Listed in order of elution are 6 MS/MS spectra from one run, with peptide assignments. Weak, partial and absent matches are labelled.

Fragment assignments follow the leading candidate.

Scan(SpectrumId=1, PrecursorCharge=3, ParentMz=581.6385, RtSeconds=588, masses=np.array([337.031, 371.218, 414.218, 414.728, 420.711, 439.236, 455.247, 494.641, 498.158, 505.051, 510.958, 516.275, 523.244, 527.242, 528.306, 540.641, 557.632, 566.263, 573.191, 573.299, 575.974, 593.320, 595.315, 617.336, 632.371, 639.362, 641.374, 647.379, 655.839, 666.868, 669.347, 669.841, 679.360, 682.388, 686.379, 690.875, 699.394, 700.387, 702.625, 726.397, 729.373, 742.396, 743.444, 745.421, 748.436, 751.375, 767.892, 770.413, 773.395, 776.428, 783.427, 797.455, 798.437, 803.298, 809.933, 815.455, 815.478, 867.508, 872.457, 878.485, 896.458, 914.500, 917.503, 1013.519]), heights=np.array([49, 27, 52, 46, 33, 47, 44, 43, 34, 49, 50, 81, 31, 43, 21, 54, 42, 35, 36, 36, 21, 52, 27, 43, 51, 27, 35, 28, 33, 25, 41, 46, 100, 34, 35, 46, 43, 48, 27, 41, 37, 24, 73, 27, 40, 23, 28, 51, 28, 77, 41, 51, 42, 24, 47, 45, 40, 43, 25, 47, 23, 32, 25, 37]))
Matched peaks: nothing assigned
Call: unidentified
Observed mass: 1741.894 Da

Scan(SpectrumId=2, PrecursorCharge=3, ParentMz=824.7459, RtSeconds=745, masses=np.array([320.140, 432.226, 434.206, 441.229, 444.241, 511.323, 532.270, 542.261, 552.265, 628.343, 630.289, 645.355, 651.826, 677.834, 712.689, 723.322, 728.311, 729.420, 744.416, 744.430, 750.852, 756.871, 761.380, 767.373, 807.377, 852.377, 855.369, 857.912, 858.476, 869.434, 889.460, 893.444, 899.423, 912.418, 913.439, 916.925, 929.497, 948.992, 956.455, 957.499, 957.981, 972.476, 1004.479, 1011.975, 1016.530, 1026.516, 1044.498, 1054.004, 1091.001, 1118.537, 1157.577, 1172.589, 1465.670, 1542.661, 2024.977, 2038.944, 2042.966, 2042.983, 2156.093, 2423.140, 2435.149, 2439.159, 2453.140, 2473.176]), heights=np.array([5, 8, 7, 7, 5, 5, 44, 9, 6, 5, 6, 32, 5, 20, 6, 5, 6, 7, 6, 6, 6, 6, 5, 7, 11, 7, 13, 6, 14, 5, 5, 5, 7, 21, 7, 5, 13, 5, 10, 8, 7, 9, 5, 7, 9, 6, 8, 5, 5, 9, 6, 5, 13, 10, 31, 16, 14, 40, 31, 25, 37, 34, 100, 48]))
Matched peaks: nothing assigned
Call: not identified
Observed mass: 2471.216 Da

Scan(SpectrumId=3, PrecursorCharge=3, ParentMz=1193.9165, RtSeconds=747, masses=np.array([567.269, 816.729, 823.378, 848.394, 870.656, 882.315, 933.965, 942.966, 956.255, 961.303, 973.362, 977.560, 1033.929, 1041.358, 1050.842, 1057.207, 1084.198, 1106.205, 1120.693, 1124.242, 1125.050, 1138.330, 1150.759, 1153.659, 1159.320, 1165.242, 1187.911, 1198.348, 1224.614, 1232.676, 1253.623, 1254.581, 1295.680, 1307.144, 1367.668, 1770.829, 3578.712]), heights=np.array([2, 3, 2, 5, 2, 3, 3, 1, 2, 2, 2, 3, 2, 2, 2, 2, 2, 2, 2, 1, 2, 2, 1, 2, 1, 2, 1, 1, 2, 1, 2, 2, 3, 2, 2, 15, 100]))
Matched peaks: nothing assigned
Call: no reliable match
Observed mass: 3578.728 Da

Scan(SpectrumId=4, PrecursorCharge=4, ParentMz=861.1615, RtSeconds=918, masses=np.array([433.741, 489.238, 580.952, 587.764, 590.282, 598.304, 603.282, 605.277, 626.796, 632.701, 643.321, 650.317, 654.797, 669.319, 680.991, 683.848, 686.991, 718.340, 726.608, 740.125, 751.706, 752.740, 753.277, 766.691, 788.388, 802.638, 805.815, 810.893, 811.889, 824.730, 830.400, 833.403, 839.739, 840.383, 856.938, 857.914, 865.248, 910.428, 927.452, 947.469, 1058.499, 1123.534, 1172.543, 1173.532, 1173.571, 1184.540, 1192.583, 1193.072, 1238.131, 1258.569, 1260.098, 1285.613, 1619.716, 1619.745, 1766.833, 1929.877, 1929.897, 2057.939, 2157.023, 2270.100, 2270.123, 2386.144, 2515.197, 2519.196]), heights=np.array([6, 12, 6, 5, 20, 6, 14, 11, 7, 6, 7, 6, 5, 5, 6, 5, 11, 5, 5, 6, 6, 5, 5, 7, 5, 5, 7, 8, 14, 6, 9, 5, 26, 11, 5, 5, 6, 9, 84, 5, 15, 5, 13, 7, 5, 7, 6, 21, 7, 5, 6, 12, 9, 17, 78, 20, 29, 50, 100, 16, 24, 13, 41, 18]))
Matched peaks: nothing assigned
Call: no peptide assigned
Observed mass: 3440.617 Da

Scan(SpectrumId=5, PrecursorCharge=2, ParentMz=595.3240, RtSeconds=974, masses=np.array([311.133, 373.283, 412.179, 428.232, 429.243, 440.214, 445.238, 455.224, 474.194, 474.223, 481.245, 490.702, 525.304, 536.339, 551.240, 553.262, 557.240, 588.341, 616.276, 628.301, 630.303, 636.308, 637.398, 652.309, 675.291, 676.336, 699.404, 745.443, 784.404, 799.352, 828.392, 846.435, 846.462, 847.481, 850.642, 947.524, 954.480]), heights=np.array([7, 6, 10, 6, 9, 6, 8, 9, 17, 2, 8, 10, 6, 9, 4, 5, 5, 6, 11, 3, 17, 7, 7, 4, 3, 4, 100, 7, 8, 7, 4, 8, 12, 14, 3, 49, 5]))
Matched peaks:
699.404 y5
947.524 y7
846.462 y6
536.339 y4
799.352 b6-H2O
636.308 b5-H2O
440.214 int YYL
373.283 y3
Call: ELTFYYLIK
P(correct): 90%
Observed mass: 1188.633 Da

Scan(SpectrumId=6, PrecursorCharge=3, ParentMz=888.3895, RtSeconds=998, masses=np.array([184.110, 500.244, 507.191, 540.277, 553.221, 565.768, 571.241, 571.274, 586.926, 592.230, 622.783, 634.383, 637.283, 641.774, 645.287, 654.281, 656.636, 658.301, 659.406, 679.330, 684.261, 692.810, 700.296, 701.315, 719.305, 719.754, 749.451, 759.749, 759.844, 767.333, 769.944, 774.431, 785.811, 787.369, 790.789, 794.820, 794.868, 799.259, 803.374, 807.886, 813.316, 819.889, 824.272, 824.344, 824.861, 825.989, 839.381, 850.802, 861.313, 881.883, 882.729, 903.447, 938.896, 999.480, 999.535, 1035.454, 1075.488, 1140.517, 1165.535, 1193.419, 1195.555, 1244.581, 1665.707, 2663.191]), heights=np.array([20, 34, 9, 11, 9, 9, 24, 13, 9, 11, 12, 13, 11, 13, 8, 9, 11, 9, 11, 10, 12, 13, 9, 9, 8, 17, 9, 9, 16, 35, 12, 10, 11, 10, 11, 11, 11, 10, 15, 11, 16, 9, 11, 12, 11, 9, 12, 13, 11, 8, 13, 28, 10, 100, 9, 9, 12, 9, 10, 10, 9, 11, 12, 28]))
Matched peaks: nothing assigned
Call: no confident match
Observed mass: 2662.147 Da

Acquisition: The peptides come from proteins digested with trypsin.